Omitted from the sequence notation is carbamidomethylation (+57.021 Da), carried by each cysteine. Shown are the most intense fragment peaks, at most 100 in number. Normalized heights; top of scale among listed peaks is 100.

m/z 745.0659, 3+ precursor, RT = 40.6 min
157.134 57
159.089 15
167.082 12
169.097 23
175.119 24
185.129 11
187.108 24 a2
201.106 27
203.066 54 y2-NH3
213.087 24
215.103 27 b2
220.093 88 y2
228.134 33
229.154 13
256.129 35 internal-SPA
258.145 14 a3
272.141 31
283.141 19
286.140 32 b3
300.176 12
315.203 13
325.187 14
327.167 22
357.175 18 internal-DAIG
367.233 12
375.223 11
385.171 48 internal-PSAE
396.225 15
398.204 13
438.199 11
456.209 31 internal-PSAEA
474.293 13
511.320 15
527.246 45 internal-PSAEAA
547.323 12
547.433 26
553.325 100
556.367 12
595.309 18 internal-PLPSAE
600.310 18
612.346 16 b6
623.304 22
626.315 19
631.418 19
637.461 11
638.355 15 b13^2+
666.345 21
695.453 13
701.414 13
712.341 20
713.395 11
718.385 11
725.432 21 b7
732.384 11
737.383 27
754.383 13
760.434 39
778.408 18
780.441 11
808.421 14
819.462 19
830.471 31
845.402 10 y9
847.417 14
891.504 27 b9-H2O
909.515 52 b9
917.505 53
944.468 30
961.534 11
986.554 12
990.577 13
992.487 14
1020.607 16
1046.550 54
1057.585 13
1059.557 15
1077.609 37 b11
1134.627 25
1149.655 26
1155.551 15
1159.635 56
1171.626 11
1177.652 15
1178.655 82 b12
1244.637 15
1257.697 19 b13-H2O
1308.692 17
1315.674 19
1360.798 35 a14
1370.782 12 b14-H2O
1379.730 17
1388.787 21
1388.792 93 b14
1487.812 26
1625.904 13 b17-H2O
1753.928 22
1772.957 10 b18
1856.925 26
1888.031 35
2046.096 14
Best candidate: VDAIGRLPSPATPLPSAEAAVSN - high, 99%
Mods: none; Bonds covered: 11 of 22; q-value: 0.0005; Protein: Large ribosomal subunit protein uL15/eL18 domain-containing protein (LOC112277190, A0A2K1IE14); Residues: 255-277

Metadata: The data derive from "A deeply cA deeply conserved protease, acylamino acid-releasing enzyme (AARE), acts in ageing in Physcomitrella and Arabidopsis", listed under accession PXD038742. Peptides were generated by digestion with trypsin. Acquisition instrument: Q Exactive.